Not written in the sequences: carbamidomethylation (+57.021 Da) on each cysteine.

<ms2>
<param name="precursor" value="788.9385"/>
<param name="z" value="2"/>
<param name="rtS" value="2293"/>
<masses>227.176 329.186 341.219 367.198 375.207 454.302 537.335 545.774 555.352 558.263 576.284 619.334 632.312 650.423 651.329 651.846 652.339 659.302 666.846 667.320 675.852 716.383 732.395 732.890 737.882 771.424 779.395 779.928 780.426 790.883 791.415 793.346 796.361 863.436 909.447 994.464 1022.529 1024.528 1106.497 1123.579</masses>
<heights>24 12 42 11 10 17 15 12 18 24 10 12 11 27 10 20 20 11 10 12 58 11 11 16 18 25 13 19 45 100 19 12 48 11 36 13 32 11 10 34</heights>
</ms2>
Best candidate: LLNITLLHEYGYK [near certain]
Mods: none; Formula: C75H117N17O20; Precursor error: -2.3 ppm; Intensity explained: 54%; Bonds covered: 9 of 12; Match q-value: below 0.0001
Explained peaks: 227.176 [b2], 341.219 [b3], 367.198 [y3], 454.302 [b4], 537.335 [b5-H2O], 555.352 [b5], 650.423 [b6-H2O], 659.302 [y5], 666.846 [y11-H2O 2+], 675.852 [y11 2+], 732.395 [y12 2+], 732.890 [y12 2+ isotope], 779.928 [p-H2O 2+], 780.426 [p-NH3 2+], 796.361 [y6], 909.447 [y7], 1022.529 [y8], 1123.579 [y9]

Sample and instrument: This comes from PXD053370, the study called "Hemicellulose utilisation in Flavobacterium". Sample organism: Flavobacterium sp. F52. The sample: strain: DSM2064 (UW101); material: whole cells; medium: minimal A medium with xyloglucan. Proteins were digested with trypsin. The peptides were measured on Orbitrap Fusion.